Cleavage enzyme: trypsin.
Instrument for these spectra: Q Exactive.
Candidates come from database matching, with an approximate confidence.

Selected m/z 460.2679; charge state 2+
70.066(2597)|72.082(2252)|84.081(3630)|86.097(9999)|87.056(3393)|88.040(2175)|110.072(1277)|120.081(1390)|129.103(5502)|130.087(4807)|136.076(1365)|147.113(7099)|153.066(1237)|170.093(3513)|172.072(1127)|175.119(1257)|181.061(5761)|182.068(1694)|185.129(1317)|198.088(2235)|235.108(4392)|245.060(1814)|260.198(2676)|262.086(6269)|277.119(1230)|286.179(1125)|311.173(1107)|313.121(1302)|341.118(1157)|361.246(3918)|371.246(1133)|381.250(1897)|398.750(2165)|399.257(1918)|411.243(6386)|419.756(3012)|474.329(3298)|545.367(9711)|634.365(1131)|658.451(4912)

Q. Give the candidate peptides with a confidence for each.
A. NM[Oxidation]LALTLK [firm, 99%]

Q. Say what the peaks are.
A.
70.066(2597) ?|72.082(2252) ?|84.081(3630) imm(K-NH3)|86.097(9999) imm(L/I)|87.056(3393) a1+|88.040(2175) ?|110.072(1277) ?|120.081(1390) ?|129.103(5502) y1-H2O+|130.087(4807) y1-NH3+|136.076(1365) ?|147.113(7099) y1+|153.066(1237) ?|170.093(3513) ?|172.072(1127) ?|175.119(1257) ?|181.061(5761) ?|182.068(1694) ?|185.129(1317) int LA|198.088(2235) b2-CH4SO+|235.108(4392) ?|245.060(1814) b2-NH3+|260.198(2676) y2+|262.086(6269) b2+|277.119(1230) ?|286.179(1125) int ALT|311.173(1107) b3-CH4SO+|313.121(1302) ?|341.118(1157) ?|361.246(3918) y3+|371.246(1133) ?|381.250(1897) ?|398.750(2165) ?|399.257(1918) ?|411.243(6386) ?|419.756(3012) ?|474.329(3298) y4+|545.367(9711) y5+|634.365(1131) ?|658.451(4912) y6+

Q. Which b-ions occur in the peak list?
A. b2.

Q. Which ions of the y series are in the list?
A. y1, y2, y3, y4, y5 and y6.